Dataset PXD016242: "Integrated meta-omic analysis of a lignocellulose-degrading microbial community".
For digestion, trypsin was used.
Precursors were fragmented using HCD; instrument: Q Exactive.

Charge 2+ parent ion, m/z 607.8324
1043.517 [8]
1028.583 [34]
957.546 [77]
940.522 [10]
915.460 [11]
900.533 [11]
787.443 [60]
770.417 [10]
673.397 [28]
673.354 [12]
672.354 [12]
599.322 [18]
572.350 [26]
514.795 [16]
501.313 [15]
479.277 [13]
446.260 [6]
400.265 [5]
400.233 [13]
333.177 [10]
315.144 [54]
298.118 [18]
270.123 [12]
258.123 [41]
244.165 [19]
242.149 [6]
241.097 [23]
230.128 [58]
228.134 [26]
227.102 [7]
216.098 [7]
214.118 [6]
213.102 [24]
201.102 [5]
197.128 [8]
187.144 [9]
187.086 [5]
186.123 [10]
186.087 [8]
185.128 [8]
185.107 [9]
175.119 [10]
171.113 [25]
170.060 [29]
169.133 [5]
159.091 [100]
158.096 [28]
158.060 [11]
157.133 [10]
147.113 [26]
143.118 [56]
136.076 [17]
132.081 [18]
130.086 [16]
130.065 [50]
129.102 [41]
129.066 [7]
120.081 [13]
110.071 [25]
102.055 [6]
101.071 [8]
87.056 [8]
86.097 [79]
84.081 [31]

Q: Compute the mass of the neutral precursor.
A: Neutral mass = 2 × (m/z − 1.00728) = 1213.650 Da.

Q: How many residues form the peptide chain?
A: Number of residues: 11.

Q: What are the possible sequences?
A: WAGLNTATRPK
Reliability: 90%

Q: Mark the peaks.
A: 84.081 [K-17 immonium], 86.097 [L/I immonium], 87.056 [N immonium], 101.071 [internal AG-28], 129.066 [internal AG], 129.102 [y1-18], 130.086 [y1-17], 147.113 [y1], 159.091 [W immonium], 216.098 [internal NT], 230.128 [a2], 242.149 [internal AGL], 244.165 [y2], 258.123 [b2], 315.144 [b3], 400.265 [y3], 479.277 [y9^2], 501.313 [y4], 514.795 [y10^2], 572.350 [y5], 599.322 [prec-17^2], 673.397 [y6], 770.417 [y7-17], 787.443 [y7], 940.522 [y9-17], 957.546 [y9], 1028.583 [y10]
Probable second peptide in the scan: GLGAGANPEIGEK/2 at m/z 606.81, with 171.113 [b2], 228.134 [b3], 333.177 [y3], 446.260 [y4], 672.354 [y6]